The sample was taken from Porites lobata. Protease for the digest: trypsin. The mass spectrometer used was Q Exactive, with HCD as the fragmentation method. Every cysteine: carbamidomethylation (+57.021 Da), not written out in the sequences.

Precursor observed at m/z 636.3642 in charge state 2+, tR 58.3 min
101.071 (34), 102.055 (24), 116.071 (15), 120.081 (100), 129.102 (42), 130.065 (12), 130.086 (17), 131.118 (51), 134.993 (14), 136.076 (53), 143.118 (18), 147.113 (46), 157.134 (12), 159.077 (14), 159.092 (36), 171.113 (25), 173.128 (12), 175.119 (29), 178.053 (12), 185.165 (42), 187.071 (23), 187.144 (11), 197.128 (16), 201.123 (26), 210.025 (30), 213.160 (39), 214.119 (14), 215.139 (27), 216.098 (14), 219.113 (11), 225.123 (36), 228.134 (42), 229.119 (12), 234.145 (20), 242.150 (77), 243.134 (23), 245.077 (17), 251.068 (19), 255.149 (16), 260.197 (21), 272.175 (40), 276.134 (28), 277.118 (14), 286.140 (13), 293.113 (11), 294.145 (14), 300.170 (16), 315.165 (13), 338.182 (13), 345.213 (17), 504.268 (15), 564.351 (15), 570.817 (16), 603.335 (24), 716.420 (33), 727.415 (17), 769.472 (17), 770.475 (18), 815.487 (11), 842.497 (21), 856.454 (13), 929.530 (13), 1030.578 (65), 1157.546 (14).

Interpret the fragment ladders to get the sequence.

Precursor m/z = 636.3642, charge = 2+, neutral mass = 1270.714 Da.

From the C-terminus, the y series, with water plus one proton (19.018) as its origin:
y1 147.113: +128.095 = K
y2 260.197: +113.084 = L/I
y4 504.268: +244.071 = possibly D + E, or M(+15.99) + P
y5 603.335: +99.067 = V
y6 716.420: +113.085 = L/I
y7 815.487: +99.067 = V
y8 929.530: +114.043 = N
y9 1030.578: +101.048 = T
Last y ion to whole peptide (MH+): 241.14 = possibly L/I + Q

Putting the steps together: (241.14 Da)TNVLV(244.071 Da)LK. This is not a full sequence. Mass does not tell L from I, so L stands for either.

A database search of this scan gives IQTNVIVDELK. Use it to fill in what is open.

241.14 = IQ (calculated 241.143)
244.071 = DE (calculated 244.070)
Peptide mass: 1270.713 Da (calculated).

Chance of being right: 0.99
Fragment annotation: y1+ at 147.113, y2+ at 260.197, y4+ at 504.268, y5+ at 603.335, y6+ at 716.420, y7+ at 815.487, y8+ at 929.530, y9+ at 1030.578, b2+ at 242.150, y1-H2O+ at 129.102, y1-NH3+ at 130.086, y10-H2O++ at 570.817, b2-NH3+ at 225.123, int(TNV) at 315.165, immonium Q at 101.071, immonium E at 102.055